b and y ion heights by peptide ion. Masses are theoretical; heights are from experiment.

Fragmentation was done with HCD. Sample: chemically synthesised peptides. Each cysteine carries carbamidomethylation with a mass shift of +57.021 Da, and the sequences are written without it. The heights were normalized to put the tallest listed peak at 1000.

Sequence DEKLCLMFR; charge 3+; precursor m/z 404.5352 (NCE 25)
161.597 = 10 = y2^2
175.119 = 120 = y1
227.118 = 50 = y3^2
245.077 = 80 = b2
283.660 = 20 = y4^2
322.187 = 660 = y2
323.647 = 70 = b5^2
363.675 = 30 = y5^2
373.172 = 40 = b3
420.217 = 20 = y6^2
453.228 = 1000 = y3
484.264 = 390 = y7^2
486.256 = 100 = b4
548.786 = 50 = y8^2
566.312 = 340 = y4
646.286 = 290 = b5
726.343 = 130 = y5
759.371 = 90 = b6
839.427 = 80 = y6

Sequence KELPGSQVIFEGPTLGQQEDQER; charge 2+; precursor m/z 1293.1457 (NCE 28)
175.119 = 154 = y1
371.229 = 154 = b3
432.220 = 308 = y3
547.247 = 77 = y4
612.335 = 77 = b6
676.290 = 38 = y5
740.394 = 115 = b7
804.348 = 77 = y6
839.462 = 269 = b8
952.546 = 346 = b9
989.428 = 269 = y8
1099.615 = 154 = b10
1102.512 = 77 = y9
1108.035 = 1000 = y20^2
1164.577 = 308 = y21^2
1228.657 = 269 = b11
1285.679 = 38 = b12
1300.613 = 115 = y11
1357.634 = 269 = y12
1486.677 = 77 = y13

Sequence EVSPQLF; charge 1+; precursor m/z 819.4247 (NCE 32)
166.086 = 220 = y1
229.118 = 70 = b2
279.170 = 60 = y2
316.150 = 90 = b3
407.229 = 150 = y3
413.203 = 30 = b4
504.282 = 1000 = y4
541.262 = 150 = b5
591.314 = 200 = y5
654.346 = 80 = b6

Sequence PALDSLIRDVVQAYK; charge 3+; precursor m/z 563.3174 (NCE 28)
147.113 = 71 = y1
169.097 = 322 = b2
282.181 = 36 = b3
310.176 = 71 = y2
397.208 = 71 = b4
540.806 = 36 = b10^2
646.372 = 214 = y11^2
654.370 = 107 = b12^2
689.888 = 71 = b13^2
703.886 = 286 = y12^2
760.428 = 1000 = y13^2
795.946 = 857 = y14^2

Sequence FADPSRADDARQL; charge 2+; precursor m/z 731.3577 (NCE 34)
219.113 = 30 = b2
260.160 = 20 = y2
334.140 = 30 = b3
487.299 = 390 = y4
564.791 = 1000 = y10^2
601.781 = 60 = b11^2
602.326 = 60 = y5
622.305 = 10 = y11^2
665.810 = 20 = b12^2
674.326 = 10 = b6
717.353 = 20 = y6
788.390 = 40 = y7
860.390 = 40 = b8
975.417 = 180 = b9

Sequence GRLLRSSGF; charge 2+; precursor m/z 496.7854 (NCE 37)
166.086 = 980 = y1
214.130 = 260 = b2
223.108 = 630 = y2
298.703 = 360 = b5^2
310.140 = 70 = y3
327.214 = 110 = b3
342.219 = 100 = b6^2
385.735 = 70 = b7^2
390.224 = 30 = y7^2
397.172 = 30 = y4
414.246 = 220 = b8^2
440.298 = 270 = b4
468.275 = 70 = y8^2
553.273 = 330 = y5
666.357 = 630 = y6
779.441 = 1000 = y7

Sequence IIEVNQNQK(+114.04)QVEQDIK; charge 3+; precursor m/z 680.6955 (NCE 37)
147.113 = 660 = y1
227.175 = 860 = b2
260.197 = 1000 = y2
356.218 = 330 = b3
375.224 = 420 = y3
455.286 = 30 = b4
503.282 = 400 = y4
551.299 = 30 = y8^2
569.329 = 20 = b5
615.328 = 70 = y9^2
632.325 = 920 = y5
672.349 = 30 = y10^2
731.393 = 700 = y6
736.379 = 60 = y11^2
793.400 = 50 = y12^2
859.452 = 480 = y7
939.489 = 60 = b8
1101.590 = 250 = y8
1229.648 = 100 = y9
1343.691 = 160 = y10
1471.750 = 20 = y11
1585.793 = 30 = y12

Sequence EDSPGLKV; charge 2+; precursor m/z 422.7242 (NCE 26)
118.086 = 180 = y1
245.077 = 140 = b2
246.181 = 420 = y2
257.173 = 1000 = y5^2
300.689 = 220 = y6^2
332.109 = 30 = b3
359.265 = 60 = y3
416.287 = 420 = y4
513.340 = 850 = y5
599.267 = 20 = b6
600.372 = 340 = y6
715.398 = 100 = y7
727.362 = 20 = b7

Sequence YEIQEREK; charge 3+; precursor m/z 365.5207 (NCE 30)
147.113 = 130 = y1
216.632 = 10 = y3^2
276.155 = 20 = y2
281.153 = 10 = y4^2
293.113 = 140 = b2
345.182 = 120 = y5^2
401.725 = 260 = y6^2
432.257 = 190 = y3
466.246 = 80 = y7^2
561.299 = 580 = y4
689.358 = 1000 = y5
802.442 = 40 = y6

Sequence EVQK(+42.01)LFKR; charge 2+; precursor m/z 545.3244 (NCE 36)
175.119 = 550 = y1
229.118 = 90 = b2
282.187 = 10 = y4^2
303.214 = 290 = y2
357.177 = 50 = b3
367.240 = 130 = y5^2
431.269 = 190 = y6^2
450.282 = 740 = y3
480.803 = 150 = y7^2
527.282 = 60 = b4
563.366 = 910 = y4
733.472 = 880 = y5
861.531 = 1000 = y6
960.599 = 30 = y7

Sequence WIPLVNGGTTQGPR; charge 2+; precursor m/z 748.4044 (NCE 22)
272.172 = 90 = y2
300.171 = 70 = b2
598.823 = 1000 = y12^2
609.376 = 20 = b5
773.390 = 20 = y8
887.433 = 60 = y9
986.501 = 30 = y10
1196.638 = 130 = y12